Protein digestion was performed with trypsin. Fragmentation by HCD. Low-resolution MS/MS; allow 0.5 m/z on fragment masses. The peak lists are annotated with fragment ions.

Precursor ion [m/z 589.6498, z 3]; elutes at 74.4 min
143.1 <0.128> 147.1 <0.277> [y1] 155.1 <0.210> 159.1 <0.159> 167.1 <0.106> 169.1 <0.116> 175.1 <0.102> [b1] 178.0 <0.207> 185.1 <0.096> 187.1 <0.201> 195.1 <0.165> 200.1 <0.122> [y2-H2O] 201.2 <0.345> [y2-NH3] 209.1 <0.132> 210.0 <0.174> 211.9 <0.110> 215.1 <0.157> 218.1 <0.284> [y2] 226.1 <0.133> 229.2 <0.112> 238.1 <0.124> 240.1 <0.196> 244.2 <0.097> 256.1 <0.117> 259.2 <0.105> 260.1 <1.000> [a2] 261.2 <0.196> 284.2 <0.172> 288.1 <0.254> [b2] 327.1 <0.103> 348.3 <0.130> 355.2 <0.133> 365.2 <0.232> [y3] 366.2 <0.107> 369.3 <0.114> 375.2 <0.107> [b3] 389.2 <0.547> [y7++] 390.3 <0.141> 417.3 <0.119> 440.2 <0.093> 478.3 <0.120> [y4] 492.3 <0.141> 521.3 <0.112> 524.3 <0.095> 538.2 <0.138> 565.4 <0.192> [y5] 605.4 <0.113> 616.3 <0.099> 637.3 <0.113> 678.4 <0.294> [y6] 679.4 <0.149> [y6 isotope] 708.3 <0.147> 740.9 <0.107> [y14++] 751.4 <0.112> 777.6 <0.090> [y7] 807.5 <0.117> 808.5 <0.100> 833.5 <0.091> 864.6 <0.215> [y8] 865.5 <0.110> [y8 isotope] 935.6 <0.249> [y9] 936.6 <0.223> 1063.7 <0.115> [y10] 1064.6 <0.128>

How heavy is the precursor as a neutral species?
It is 1765.928 Da, since (m/z − 1.00728) × 3 gives that value.

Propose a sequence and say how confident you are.
* [+43.0058]-MLSAEEKASVLSLFAK, 0.90

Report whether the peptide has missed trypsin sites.
Yes, 1: after K7.